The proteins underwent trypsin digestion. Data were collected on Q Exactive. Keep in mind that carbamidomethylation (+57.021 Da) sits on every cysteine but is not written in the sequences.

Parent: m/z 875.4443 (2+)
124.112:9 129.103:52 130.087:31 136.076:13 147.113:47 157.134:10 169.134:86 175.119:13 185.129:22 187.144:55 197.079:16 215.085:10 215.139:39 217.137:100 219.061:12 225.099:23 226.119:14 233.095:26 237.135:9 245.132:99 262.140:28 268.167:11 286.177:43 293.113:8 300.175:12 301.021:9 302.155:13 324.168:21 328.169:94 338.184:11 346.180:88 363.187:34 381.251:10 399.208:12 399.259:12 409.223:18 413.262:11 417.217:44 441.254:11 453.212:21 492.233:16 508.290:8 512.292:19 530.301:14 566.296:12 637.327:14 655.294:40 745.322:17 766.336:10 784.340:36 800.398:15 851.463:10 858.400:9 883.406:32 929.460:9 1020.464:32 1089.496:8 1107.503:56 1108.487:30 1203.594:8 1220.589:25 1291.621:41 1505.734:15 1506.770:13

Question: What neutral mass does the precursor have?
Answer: Using (m/z − 1.00728) × 2, the mass is 1748.874 Da.

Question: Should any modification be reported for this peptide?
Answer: No modification to report.

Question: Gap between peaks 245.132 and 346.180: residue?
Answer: The separation is 101.048, consistent with threonine (T) at residue mass 101.048.

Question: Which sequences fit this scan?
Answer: IMTIAISHVEYETDK (99%)

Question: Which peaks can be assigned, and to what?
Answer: 129.103 y(1)-H2O, 130.087 y(1)-NH3, 136.076 imm. Y, 147.113 y(1), 157.134 internal-IA-CO, 185.129 internal-IA, 187.144 internal-TI-CO, 215.085 internal-MT-H2O, 215.139 internal-TI, 217.137 a(2), 225.099 internal-SH, 233.095 internal-MT, 237.135 internal-HV, 245.132 b(2), 262.140 y(2), 268.167 internal-TIA-H2O, 286.177 internal-TIA, 293.113 internal-EY, 324.168 internal-SHV, 328.169 b(3)-H2O, 338.184 internal-ISH, 346.180 b(3), 363.187 y(3), 399.259 internal-TIAI, 409.223 internal-AISH, 417.217 internal-MTIA, 441.254 b(4)-H2O, 453.212 internal-SHVE, 492.233 y(4), 512.292 b(5)-H2O, 530.301 b(5), 655.294 y(5), 784.340 y(6), 883.406 y(7), 1020.464 y(8), 1089.496 y(9)-H2O, 1107.503 y(9), 1220.589 y(10), 1291.621 y(11)

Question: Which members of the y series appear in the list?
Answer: y1, y2, y3, y4, y5, y6, y7, y8, y9, y10 and y11.

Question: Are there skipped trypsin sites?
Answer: No site was missed.

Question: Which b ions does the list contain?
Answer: b2, b3 and b5.